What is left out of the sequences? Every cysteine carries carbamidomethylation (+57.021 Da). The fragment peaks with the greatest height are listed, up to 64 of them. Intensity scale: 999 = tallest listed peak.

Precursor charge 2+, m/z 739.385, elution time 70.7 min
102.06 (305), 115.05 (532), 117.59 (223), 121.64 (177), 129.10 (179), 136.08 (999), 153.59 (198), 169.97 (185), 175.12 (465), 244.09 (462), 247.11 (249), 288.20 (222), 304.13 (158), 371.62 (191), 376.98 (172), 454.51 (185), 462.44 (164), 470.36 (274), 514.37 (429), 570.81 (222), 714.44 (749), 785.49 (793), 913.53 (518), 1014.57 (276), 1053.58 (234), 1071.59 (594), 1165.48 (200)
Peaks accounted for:
102.06 imm(E)
115.05 b2
136.08 imm(Y)
175.12 y1
244.09 b3
288.20 y2
514.37 y4
714.44 y6
785.49 y7
1071.59 y10
Possible identities:
#1 GGEYGTQAAELLLR - almost certain
Mods: none; Elemental formula: C64H104N18O22; Calculated monoisotopic mass: 1476.7573 Da; Intensity explained: 59%; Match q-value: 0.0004; Source protein: Putative Type IV pilus biogenesis/stability protein PilW (NITMOv2_3688, A0A0K2GGJ3); Protein's organism: Nitrospira moscoviensis

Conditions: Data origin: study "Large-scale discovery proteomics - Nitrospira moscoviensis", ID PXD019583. Sample origin: Nitrospira moscoviensis. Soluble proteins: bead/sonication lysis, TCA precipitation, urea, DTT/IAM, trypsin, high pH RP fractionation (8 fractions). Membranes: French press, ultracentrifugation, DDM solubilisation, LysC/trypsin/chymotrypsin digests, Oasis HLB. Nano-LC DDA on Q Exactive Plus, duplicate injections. Sample details: run type: fraction series; strain: M-1; genome: NZ_CP011801.1; material: cells; medium: NOB mineral salts medium with nitrite; setting: membrane bioreactor, steady state; extract: soluble protein fraction, high pH reversed-phase fractionated; fraction: high pH fraction 3. Proteins were subjected to digestion with trypsin.